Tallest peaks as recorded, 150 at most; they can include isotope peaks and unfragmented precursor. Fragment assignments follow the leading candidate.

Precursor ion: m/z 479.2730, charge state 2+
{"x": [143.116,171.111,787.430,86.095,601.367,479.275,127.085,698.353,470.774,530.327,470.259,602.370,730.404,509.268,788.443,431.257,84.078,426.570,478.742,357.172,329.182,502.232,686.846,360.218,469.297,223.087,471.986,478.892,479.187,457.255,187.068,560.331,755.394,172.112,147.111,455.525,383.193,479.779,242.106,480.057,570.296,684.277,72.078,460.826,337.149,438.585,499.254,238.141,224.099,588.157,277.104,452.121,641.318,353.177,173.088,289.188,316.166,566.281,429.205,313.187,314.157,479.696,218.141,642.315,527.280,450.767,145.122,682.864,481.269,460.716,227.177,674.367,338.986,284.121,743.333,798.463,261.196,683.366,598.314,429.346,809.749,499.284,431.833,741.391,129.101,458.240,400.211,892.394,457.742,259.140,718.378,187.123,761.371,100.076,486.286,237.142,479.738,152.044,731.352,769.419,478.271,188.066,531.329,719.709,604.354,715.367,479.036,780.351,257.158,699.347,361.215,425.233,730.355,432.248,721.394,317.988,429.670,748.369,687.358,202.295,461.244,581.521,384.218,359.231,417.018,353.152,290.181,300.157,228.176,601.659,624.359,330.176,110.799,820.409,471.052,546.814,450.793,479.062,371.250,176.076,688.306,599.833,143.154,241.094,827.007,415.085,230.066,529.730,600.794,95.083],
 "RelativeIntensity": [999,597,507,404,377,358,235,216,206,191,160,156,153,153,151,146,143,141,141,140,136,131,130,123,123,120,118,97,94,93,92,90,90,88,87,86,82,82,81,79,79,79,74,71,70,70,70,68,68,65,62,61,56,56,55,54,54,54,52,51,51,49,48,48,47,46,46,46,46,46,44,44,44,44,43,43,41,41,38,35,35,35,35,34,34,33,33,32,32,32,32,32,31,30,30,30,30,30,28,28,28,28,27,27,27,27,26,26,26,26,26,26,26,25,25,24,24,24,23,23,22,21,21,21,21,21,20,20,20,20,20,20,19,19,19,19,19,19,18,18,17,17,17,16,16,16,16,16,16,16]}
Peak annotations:
- 147.111: y1
- 289.188: y3
- 360.218: y4
- 431.257: y5
- 530.327: y6
- 601.367: y7
- 730.404: y8
- 787.430: y9
- 450.767: y10²⁺
- 171.111: b2
- 357.172: b4
- 527.280: b6
- 598.314: b7
- 129.101: y1-H2O
- 257.158: y6-NH3²⁺
- 769.419: y9-H2O
- 509.268: b6-H2O
- 143.116: a2
- 329.182: a4
- 499.284: a6
- 470.259: p-H2O²⁺
- 187.068: internal GE
- 313.187: internal AVAA
- 72.078: Imm-V
- 86.095: Imm-L/I
- 531.329: y6 isotope
- 602.370: y7 isotope
Likeliest peptide: GLGEAVAAAAK
Reliability: confident
Competing matches: none in contention
Chemical formula: C41H72N12O14
Error: +2.5 ppm
Share of listed intensity explained: 43%
Cleavages seen: 9 of 10
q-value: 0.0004
Neutral mass: 956.531 Da
Residues the ladder does not order: none

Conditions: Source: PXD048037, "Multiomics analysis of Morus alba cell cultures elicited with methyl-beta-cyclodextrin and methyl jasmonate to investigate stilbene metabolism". This one is from Morus alba. The sample: material: suspension culture cells; extract: total protein, phenol extraction, tryptic digest. Digestion protease: trypsin. Fragmentation by CID; spectra measured on 6550 iFunnel Q-TOF LC/MS.